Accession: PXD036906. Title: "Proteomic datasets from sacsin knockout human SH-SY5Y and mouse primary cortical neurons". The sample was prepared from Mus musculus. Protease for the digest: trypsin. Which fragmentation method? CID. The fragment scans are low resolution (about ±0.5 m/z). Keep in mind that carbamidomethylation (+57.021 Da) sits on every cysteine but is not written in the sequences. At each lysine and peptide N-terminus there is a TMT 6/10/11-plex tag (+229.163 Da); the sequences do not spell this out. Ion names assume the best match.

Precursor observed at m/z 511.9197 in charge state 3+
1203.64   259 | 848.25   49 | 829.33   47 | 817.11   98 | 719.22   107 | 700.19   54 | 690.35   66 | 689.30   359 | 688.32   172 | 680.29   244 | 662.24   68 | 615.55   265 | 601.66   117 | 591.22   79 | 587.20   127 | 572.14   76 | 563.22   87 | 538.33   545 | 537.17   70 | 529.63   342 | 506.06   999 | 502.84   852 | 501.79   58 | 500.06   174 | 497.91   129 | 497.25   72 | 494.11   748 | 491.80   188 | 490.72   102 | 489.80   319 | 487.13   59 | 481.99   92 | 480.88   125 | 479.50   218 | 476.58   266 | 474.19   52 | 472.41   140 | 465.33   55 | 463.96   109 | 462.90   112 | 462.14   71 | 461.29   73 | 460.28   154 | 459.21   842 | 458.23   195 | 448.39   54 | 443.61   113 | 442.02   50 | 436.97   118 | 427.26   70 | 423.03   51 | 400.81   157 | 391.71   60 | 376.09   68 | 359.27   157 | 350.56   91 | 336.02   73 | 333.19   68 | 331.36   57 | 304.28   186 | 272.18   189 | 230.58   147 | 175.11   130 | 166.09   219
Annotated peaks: 175.11: y1, 331.36: y2, 166.09: y2++, 474.19: y7++, 538.33: y8++, 459.21: b2, 587.20: b3, 688.32: b4, 1203.64: b8, 680.29: b9++, 829.33: y6-NH3, 230.58: y3++ or b2++, 359.27: y5++ or y8+++, 506.06: p-H2O+++
Proposed sequence: NDQTEQEERR, probability 0.99
PTMs: only the fixed ones
Formula: C57[13C]4H101N20[15N]O25
Precursor error: -0.6 ppm
Share of listed intensity explained: 35%
Backbone bonds with an ion: 5 of 9
Protein match: Phosphatase and actin regulator 3 (Phactr3, Q8BYK5)
Protein positions: 463-472
Species: Mus musculus
Measured neutral mass: 1532.737 Da
Order not fixed by the main ion series: N1-D2, E5-E8